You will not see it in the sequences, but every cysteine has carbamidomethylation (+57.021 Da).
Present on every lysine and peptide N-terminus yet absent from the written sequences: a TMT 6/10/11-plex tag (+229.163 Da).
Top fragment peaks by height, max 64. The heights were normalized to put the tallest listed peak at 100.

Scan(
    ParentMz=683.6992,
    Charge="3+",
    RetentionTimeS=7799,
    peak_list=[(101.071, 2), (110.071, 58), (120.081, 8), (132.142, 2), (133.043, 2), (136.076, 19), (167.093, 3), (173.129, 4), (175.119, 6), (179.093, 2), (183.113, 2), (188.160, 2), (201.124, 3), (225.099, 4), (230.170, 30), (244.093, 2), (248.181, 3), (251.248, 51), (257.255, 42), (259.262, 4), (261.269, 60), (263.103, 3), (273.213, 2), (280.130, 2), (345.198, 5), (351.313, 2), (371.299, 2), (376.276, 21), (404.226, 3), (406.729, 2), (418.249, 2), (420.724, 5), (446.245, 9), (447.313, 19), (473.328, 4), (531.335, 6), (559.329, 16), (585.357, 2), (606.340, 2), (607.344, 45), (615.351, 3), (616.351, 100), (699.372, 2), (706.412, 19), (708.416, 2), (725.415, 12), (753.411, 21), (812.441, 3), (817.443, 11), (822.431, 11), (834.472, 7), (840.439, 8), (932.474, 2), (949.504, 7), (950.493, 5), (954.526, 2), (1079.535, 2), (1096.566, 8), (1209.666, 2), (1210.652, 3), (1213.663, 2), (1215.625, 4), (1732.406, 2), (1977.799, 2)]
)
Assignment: DTLGHSLFDQVCAK [0.99]
Mods: only the fixed ones
Formula: C84[13C]8H147N21[15N]2O27S
Monoisotopic mass: 2048.0767 Da
Mass error: -0.4 ppm
Matched intensity: 66%
Bond coverage: 13 of 13
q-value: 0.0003
Species: Mytilus galloprovincialis
Measured neutral mass: 2048.076 Da
Order not fixed by the main ion series: none
Annotation: y1 376.276, y2 447.313, y3 607.344, y4 706.412, y5 834.472, y6 949.504, y7 1096.566, b1 345.198, b2 446.245, b3 559.329, b4 616.351, b5 753.411, b6 840.439, b6++ 420.724, b9 1215.625, y5-NH3 817.443, y6-NH3 932.474, y7-NH3 1079.535, b6-H2O 822.431, a2 418.249, a3 531.335, a5 725.415, internal SL-CO 173.129, internal SL-H2O 183.113, internal SL 201.124, internal HS 225.099, internal DQ 244.093, internal FD 263.103, imm Q 101.071, imm H 110.071, imm F 120.081, imm C(cam) 133.043, cleaved tag 230.170

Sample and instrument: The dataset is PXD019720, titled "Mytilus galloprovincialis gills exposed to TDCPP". The specimen is from Mytilus galloprovincialis. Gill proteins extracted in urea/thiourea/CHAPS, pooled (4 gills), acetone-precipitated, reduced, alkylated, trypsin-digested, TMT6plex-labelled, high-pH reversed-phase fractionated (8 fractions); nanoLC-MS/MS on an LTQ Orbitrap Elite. Sample conditions: run type: fraction series; material: gills; mixed conditions: control, solvent control (acetone) and TDCPP 10 µg/L at 7 and 28 days; extract: high pH reversed-phase peptide fraction; fraction: fraction 5. Peptides were generated by digestion with trypsin. These spectra were measured on LTQ Orbitrap Elite.